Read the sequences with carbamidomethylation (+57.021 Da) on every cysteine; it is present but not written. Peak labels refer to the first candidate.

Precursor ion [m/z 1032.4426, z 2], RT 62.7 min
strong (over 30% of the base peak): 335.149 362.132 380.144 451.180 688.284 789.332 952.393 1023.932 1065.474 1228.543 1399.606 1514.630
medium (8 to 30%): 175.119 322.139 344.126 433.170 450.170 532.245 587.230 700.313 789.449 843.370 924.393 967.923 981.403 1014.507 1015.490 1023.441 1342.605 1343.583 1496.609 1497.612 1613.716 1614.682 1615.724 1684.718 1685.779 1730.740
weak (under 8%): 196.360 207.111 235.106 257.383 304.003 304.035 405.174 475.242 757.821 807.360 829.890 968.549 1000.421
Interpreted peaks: [(380.144, "y3"), (451.180, "y4"), (1342.605, "y12"), (1514.630, "y14"), (757.821, "y14²⁺"), (1730.740, "y16"), (952.393, "b9"), (1065.474, "b10"), (1613.716, "b15"), (807.360, "b15²⁺"), (1684.718, "b16"), (362.132, "y3-H2O"), (433.170, "y4-H2O"), (981.403, "y9-H2O"), (1496.609, "y14-H2O"), (1497.612, "y14-NH3"), (532.245, "b5-H2O"), (1023.441, "precursor-H2O²⁺"), (1023.932, "precursor-NH3²⁺")]
Putative peptide: GYLESGDMVLM(ox)TKGDAMET
Match confidence: low, 40%
Other contenders: another sequence or form, low, 60%
Observed mass: 2062.871 Da

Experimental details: Sample conditions: organism: Loripes orbiculatus with symbionts (Candidatus Thiodiazotropha taylori, Shewanella sp.); material: gill tissue; setting: intertidal seagrass sediment. Enzyme used for proteolysis: trypsin. Fragment spectra were generated by HCD and measured on Q Exactive HF.